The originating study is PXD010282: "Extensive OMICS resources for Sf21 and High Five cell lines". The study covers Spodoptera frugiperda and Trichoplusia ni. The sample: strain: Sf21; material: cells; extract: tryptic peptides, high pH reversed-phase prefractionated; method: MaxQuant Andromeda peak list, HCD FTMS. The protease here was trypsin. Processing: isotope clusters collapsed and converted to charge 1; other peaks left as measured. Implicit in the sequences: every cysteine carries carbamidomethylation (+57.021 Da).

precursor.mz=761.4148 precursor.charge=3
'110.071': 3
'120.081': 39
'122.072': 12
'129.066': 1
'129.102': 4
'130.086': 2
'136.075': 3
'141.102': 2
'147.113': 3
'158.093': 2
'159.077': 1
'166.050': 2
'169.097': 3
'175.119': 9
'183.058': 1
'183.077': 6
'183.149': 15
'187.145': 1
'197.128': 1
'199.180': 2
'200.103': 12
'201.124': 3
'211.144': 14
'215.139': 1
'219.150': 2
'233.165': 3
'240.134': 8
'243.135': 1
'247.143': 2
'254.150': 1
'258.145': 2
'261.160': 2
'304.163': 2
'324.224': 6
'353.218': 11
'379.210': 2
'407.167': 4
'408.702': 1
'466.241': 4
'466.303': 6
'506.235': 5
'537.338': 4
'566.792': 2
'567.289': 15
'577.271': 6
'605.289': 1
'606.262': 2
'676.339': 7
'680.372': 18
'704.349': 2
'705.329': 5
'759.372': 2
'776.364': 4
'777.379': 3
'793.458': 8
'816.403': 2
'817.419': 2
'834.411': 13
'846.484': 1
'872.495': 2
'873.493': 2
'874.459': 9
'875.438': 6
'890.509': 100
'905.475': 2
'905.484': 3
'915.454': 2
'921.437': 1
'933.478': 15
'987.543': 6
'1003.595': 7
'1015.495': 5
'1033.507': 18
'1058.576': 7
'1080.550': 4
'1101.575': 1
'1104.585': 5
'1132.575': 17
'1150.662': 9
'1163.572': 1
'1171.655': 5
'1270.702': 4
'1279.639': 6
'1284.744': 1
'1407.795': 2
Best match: AQPGDHVAVTGVFLPLLTSGFR [0.99]
Modified residues: none
Mass error: +0.3 ppm
Share of listed intensity explained: 70%
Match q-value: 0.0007
Source protein: DNA replication licensing factor MCM7 (LOC118262492, A0A2H1V398)
Residues: 266-287
Protein's organism: Spodoptera frugiperda
Neutral mass: 2281.223 Da
Peak labels: 110.071 immonium H, 120.081 immonium F, 158.093 y1-17, 159.077 TG internal, 175.119 y1, 183.077 b2-17, 183.149 LP-28 internal, 187.145 LT-28 internal, 197.128 LT-18 internal, 200.103 b2, 201.124 VT internal, 211.144 LP internal, 215.139 LT internal, 219.150 VF-28 internal, 233.165 FL-28 internal, 240.134 VTG-18 internal, 247.143 VF internal, 258.145 VTG internal, 261.160 FL internal, 304.163 GVF internal, 379.210 y3, 407.167 PGDH internal, 466.241 y4, 506.235 PGDHV internal, 566.792 b12^2, 567.289 y5, 577.271 PGDHVA internal, 606.262 b6, 680.372 y6, 705.329 b7, 776.364 b8, 793.458 y7, 872.495 y8-18, 873.493 y8-18 13C, 875.438 b9, 890.509 y8, 1003.595 y9, 1015.495 b11-18, 1033.507 b11, 1104.585 a12, 1132.575 b12, 1150.662 y10, 1279.639 b13, 1407.795 y13